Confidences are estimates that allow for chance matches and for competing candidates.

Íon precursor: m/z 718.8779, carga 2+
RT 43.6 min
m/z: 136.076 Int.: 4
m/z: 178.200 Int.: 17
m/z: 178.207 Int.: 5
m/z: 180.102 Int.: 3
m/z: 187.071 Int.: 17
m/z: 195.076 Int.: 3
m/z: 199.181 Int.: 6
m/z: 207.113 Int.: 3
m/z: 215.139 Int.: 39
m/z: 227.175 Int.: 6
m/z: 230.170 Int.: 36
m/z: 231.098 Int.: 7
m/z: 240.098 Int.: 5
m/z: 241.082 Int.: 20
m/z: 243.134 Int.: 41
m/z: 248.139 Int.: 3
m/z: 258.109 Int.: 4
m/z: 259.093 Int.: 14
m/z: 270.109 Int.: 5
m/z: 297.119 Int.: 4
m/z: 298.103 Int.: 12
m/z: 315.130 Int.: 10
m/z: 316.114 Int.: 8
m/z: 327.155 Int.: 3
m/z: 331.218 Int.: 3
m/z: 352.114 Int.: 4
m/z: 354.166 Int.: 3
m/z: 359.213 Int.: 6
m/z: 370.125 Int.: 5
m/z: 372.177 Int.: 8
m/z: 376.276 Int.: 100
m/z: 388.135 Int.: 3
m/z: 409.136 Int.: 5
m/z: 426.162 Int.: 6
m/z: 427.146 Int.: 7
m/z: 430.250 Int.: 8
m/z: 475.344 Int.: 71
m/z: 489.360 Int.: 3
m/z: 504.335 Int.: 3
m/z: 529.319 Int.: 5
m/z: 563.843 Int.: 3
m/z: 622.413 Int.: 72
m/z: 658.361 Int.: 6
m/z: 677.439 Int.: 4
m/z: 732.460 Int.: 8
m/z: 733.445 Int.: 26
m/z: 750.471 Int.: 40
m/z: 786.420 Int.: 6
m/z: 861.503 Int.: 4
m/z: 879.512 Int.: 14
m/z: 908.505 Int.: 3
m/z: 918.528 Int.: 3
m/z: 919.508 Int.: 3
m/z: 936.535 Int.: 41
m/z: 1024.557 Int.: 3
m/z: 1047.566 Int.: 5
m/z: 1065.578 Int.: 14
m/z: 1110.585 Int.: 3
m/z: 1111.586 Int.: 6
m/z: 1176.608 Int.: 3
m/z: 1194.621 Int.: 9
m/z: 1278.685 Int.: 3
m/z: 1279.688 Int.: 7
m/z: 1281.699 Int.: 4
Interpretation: LEEEGEQFVK(+229.16), probability 99%
PTMs: a TMT 6/10/11-plex tag on K10
Chemical formula: C61[13C]4H102N13[15N]O22
Explained intensity: 81%
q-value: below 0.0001
Order not fixed by the main ion series: L1-E2
Explained peaks:
187.071,internal EG
215.139,a2+
230.170,cleaved tag
231.098,internal EE-CO
240.098,internal EQ-H2O
241.082,internal EE-H2O
243.134,b2+
258.109,internal EQ
259.093,internal EE
297.119,internal GEQ-H2O
298.103,internal EEG-H2O
315.130,internal GEQ
316.114,internal EEG
354.166,b3-H2O+
370.125,internal EEE-H2O
372.177,b3+
376.276,y1+
388.135,internal EEE
475.344,y2+
622.413,y3+
732.460,y4-H2O+
733.445,y4-NH3+
750.471,y4+
861.503,y5-H2O+
879.512,y5+
918.528,y6-H2O+
919.508,y6-NH3+
936.535,y6+
1047.566,y7-H2O+
1065.578,y7+
1176.608,y8-H2O+
1194.621,y8+

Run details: The analysed material came from Mus musculus. Digestion enzyme: trypsin. Instrument and fragmentation method: Orbitrap Fusion Lumos, HCD.